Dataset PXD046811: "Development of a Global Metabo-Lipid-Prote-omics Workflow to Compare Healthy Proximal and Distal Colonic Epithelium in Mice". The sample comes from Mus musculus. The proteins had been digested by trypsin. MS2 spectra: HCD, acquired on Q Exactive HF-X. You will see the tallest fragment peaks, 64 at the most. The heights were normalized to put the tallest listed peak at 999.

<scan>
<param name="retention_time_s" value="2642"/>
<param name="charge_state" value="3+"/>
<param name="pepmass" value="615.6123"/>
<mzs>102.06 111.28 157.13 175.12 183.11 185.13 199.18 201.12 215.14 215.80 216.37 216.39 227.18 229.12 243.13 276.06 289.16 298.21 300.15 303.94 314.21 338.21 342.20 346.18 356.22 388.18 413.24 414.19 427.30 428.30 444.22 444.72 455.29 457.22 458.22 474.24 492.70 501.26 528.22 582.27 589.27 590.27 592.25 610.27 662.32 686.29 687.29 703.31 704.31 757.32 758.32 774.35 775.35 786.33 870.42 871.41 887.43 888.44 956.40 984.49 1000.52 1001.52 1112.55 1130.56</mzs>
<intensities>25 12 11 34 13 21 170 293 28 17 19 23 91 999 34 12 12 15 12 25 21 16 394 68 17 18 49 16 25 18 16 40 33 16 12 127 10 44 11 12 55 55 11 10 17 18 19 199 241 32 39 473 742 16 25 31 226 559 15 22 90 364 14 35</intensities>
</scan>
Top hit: DEETRSHEAQVQEMR
Confidence in the match: 25%
Fragment annotation: 102.06 is imm. E | 175.12 is y1 | 492.70 is b8^2 | 528.22 is b9^2 | 592.25 is b10^2 | 662.32 is y5